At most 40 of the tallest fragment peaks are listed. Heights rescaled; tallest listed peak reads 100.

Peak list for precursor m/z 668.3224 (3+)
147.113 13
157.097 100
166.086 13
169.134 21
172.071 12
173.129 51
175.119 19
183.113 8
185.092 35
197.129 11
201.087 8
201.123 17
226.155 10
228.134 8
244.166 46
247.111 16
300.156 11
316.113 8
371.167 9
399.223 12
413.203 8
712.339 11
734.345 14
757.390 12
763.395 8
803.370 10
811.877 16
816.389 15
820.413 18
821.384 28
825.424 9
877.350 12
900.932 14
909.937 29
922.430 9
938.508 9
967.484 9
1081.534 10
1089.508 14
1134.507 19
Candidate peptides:
1) SPPVTN(deam)SHTNFGPYTGTPK | 90%
Molecular formula: C89H131N23O30 | Calculated mass: 2001.9432 Da | Matched intensity: 64% | Bond coverage: 8 of 18 | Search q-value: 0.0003 | From protein: Membrane protein (MXAN_6083, Q1CZF5) | Protein's organism: Myxococcus xanthus | Neutral mass: 2001.945 Da
What each peak is:
147.113 13 y1
157.097 100 a2
166.086 13 ?
169.134 21 int(PV-28)
172.071 12 ?
173.129 51 int(VT-28)
175.119 19 ?
183.113 8 int(VT-18)
185.092 35 b2
197.129 11 int(PV)
201.087 8 ?
201.123 17 int(VT)
226.155 10 y2-18
228.134 8 ?
244.166 46 y2
247.111 16 ?
300.156 11 ?
316.113 8 ?
371.167 9 ?
399.223 12 ?
413.203 8 int(PVTN(deam))
712.339 11 ?
734.345 14 ?
757.390 12 ?
763.395 8 y7
803.370 10 b8-18
811.877 16 y15(2+)
816.389 15 ?
820.413 18 ?
821.384 28 b8
825.424 9 ?
877.350 12 ?
900.932 14 y17-18(2+)
909.937 29 y17(2+)
922.430 9 b9
938.508 9 ?
967.484 9 y9
1081.534 10 y10
1089.508 14 ?
1134.507 19 ?

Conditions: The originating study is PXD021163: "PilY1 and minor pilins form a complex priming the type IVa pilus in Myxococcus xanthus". The biological material was derived from Myxococcus xanthus DK 1622. The sample: strain: DK1622 derivative. The protease here was trypsin. Mass spectrometer: Q Exactive.